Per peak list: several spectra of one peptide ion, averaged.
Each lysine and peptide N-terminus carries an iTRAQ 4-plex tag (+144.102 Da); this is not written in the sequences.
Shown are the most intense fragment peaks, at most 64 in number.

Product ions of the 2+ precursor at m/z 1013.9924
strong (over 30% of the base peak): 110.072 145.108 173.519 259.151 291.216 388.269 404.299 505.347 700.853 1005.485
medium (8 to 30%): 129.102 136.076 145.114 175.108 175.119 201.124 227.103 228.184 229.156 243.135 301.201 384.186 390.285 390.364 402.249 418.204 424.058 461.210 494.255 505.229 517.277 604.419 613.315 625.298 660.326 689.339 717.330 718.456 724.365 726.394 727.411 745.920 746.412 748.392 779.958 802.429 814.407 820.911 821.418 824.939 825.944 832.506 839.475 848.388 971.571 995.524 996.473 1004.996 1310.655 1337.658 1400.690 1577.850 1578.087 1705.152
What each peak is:
- 291.216: y1
- 145.108: tag ion
- 505.347: y3
- 1005.485: precursor-NH3++
- 404.299: y2
- 259.151: b1
- 717.330: b5
- 718.456: y5
- 604.419: y4
- 1004.996: precursor-H2O++
- 1310.655: y10
- 832.506: y6
- 848.388: b6
- 689.339: a5
Putative peptide: NTNNEMSEMNNVTLK (confidence 99%)
Modifications: only the fixed ones; Theoretical neutral mass: 2025.9703 Da; Share of listed intensity explained: 34%; Cleavages seen: 9 of 14; Order not shown by the fragments: T2-E5, S7-M9

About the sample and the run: Source species: Plasmodium falciparum. Fragment ions were generated by HCD.